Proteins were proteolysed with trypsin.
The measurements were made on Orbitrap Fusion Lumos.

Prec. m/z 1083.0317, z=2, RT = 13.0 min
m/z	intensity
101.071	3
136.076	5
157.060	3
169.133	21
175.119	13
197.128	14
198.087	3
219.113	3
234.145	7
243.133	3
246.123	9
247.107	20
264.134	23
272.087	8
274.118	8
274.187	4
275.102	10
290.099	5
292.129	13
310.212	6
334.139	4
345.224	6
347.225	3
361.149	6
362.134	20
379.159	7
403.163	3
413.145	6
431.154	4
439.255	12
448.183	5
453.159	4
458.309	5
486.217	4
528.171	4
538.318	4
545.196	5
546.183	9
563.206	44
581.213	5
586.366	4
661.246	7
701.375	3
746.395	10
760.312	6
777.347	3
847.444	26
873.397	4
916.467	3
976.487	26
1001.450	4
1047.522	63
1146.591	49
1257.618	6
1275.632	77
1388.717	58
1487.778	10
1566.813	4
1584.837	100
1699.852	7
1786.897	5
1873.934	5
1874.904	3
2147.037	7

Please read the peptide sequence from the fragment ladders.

The neutral mass calculated from the precursor m/z 1083.0317 and charge 2+ is 2164.049 Da.

y series, C-terminal end first, starting from the mass of water plus a proton (19.018):
y1 175.119: +156.101 = R
y2 274.187: +99.068 = V
y3 345.224: +71.037 = A
y4 458.309: +113.085 = L/I
y5 586.366: +128.057 = Q
y6 746.395: +160.029 = C(+57.02)
y7 847.444: +101.049 = T
y8 976.487: +129.043 = E
y9 1047.522: +71.035 = A
y10 1146.591: +99.069 = V
y11 1275.632: +129.041 = E
y12 1388.717: +113.085 = L/I
y13 1487.778: +99.061 = V
y14 1584.837: +97.059 = P
y15 1699.852: +115.015 = D
y16 1786.897: +87.045 = S
y17 1873.934: +87.037 = S
Delta mass, final y ion to intact peptide (MH+): 291.12 = a gap consistent with Q + Y

b ions, from the N-terminus, starting at a proton (1.007):
b2 292.129: +291.122 = a gap consistent with Q + Y
b3 379.159: +87.030 = S
b5 581.213: +202.054 = a gap consistent with D + S
b7 777.347: +196.134 = a gap consistent with P + V

Combined: <291.122>SSDPVLEVAETC[Carbamidomethyl]QLAVR. These steps give only the mass of each gap. L = Leu or Ile.

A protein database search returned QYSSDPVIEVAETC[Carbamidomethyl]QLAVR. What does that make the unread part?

Gap 291.122 -> QY (291.122)
Its calculated mass is 2164.047 Da, and the precursor gives 2164.049.

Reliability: very strong
Labelled peaks: 101.07 -> a1; 136.08 -> Imm-Y; 169.13 -> PV-CO internal; 175.12 -> y1; 197.13 -> PV internal; 243.13 -> IE internal; 264.13 -> a2; 272.09 -> SSD-H2O internal; 274.12 -> b2-H2O; 274.19 -> y2; 275.10 -> b2-NH3; 290.10 -> SSD internal; 292.13 -> b2; 310.21 -> PVI internal; 345.22 -> y3; 361.15 -> b3-H2O; 362.13 -> b3-NH3; 379.16 -> b3; 439.26 -> PVIE internal; 448.18 -> b4-H2O; 453.16 -> YSSD internal; 458.31 -> y4; 538.32 -> PVIEV internal; 563.21 -> b5-H2O; 581.21 -> b5; 586.37 -> y5; 661.25 -> b6-NH3; 746.40 -> y6; 760.31 -> b7-NH3; 777.35 -> b7; 847.44 -> y7; 873.40 -> b8-NH3; 976.49 -> y8; 1001.45 -> b9-H2O; 1047.52 -> y9; 1146.59 -> y10; 1257.62 -> y11-H2O; 1275.63 -> y11; 1388.72 -> y12; 1487.78 -> y13; 1584.84 -> y14; 1699.85 -> y15; 1786.90 -> y16; 1873.93 -> y17